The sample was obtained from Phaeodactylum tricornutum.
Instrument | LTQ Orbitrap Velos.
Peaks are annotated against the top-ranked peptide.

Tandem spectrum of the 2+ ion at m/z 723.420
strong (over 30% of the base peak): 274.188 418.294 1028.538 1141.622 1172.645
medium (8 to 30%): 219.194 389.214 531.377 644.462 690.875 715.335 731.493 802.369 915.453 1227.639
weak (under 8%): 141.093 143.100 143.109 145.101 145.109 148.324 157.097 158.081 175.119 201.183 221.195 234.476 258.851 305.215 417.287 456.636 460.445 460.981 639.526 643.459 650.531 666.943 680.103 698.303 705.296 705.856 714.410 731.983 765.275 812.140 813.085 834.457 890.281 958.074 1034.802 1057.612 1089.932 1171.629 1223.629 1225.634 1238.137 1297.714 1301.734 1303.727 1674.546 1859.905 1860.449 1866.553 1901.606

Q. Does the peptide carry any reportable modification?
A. Yes, the following: an iTRAQ 8-plex tag on the N-terminus.

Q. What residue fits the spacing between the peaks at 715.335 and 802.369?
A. That is a gap of 87.034, so it matches serine (S) (residue mass 87.032).

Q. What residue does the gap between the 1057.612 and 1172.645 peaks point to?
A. Gap of 115.033 observed, consistent with residue mass 115.027 for aspartate (D).

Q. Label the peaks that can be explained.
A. 175.119 y1; 274.188 y2; 305.215 tag ion; 389.214 y3; 418.294 b1; 531.377 b2; 644.462 b3; 698.303 y6-NH3; 714.410 p-H2O 2+; 715.335 y6; 731.493 b4; 802.369 y7; 915.453 y8; 1028.538 y9; 1057.612 b7; 1172.645 b8

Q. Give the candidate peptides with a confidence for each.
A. (itraq8)-LLLSPNDDVR (confident, 99%)

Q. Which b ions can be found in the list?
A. b1, b2, b3, b4, b7 and b8.

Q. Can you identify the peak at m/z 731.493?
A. m/z: 731.493 | Ion: b4 | Description: the first 4 residues (LLLS), charge 1+

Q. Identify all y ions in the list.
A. y1, y2, y3, y6, y7, y8 and y9.